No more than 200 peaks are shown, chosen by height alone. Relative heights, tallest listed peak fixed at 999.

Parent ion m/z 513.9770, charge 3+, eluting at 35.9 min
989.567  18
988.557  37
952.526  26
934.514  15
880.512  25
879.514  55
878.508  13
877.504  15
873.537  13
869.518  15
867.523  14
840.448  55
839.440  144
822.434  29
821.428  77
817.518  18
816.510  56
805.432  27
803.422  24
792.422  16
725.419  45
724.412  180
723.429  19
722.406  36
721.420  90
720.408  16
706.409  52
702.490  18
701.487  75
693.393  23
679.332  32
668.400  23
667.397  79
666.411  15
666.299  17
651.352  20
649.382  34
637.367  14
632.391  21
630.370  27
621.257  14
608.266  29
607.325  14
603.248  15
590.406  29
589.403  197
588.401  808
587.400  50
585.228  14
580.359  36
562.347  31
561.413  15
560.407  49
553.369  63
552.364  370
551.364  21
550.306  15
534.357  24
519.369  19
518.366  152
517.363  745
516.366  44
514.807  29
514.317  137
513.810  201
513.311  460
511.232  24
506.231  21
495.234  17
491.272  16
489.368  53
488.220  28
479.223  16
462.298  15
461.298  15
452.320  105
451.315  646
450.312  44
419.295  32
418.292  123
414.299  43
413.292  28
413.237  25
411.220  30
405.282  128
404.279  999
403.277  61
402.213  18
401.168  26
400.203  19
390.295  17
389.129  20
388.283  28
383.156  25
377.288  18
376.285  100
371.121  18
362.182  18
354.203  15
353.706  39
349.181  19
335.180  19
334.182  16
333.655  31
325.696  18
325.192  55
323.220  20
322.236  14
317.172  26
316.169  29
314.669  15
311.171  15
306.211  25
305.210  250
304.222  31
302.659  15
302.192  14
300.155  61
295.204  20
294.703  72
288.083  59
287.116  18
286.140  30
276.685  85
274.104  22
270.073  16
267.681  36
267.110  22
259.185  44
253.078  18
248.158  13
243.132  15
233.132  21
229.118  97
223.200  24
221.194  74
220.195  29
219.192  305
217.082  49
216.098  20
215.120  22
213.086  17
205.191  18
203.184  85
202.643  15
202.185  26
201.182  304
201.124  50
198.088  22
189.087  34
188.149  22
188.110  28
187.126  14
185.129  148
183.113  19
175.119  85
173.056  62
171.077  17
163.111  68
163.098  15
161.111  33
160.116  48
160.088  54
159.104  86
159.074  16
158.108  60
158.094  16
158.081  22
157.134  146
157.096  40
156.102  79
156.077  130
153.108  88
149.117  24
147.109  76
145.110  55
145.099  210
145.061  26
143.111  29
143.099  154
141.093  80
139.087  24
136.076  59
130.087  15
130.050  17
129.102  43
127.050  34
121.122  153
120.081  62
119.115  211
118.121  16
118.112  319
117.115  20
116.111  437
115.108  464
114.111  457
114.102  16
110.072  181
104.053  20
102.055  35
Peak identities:
reporter ion: 114.102
reporter ion: 114.111
reporter ion: 115.108
reporter ion: 116.111
reporter ion: 117.115
reporter ion: 118.112
reporter ion: 118.121
reporter ion: 119.115
reporter ion: 121.122
int DG-CO: 145.061
int IA-CO: 157.134
int DG: 173.056
int IA: 185.129
int DT-CO: 189.087
int LD-CO: 201.124
int DT: 217.082
int LD: 229.118
y2-H2O++: 267.681
int GDT: 274.104
y2++: 276.685
int LDG: 286.140
int DGD: 288.083
int ALD: 300.155
whole tag: 305.210
whole tag M+1: 306.211
y3-H2O++: 325.192
y3-H2O++ M+1: 325.696
y4-H2O++: 353.706
a1: 376.285
a1 M+1: 377.288
int DGDT: 389.129
int LDGD: 401.168
b1: 404.279
b1 M+1: 405.282
y5-H2O++: 411.220
int IALD: 413.237
y1: 451.315
y1 M+1: 452.320
a2: 489.368
b2: 517.363
b2 M+1: 518.366
b2 M+2: 519.369
y2-H2O: 534.357
y2: 552.364
y2 M+1: 553.369
a3: 560.407
a3 M+1: 561.413
b3: 588.401
b3 M+1: 589.403
b3 M+2: 590.406
y3-H2O: 649.382
y3: 667.397
y3 M+1: 668.400
b4: 701.487
b4 M+1: 702.490
y4-H2O: 706.409
y4: 724.412
y4 M+1: 725.419
b5: 816.510
b5 M+1: 817.518
y5-H2O: 821.428
y5-H2O M+1: 822.434
y5: 839.440
y5 M+1: 840.448
b6: 873.537
y6-H2O: 934.514
y6: 952.526
b7: 988.557
b7 M+1: 989.567
Candidate peptides:
  [iTRAQ8plex]-VIALDGDTK[iTRAQ8plex]	0.99
Theoretical neutral mass: 1538.9129 Da
Error: -2.4 ppm
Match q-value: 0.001
Residues whose order the peaks leave open: none

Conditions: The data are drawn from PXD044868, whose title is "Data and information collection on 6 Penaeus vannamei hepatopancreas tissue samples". The analysed material came from Penaeus vannamei. Recorded for this sample: material: hepatopancreas; treatment: white spot syndrome virus infection; time: 12 h post infection. Protease: trypsin. The measurements were made on Q Exactive HF.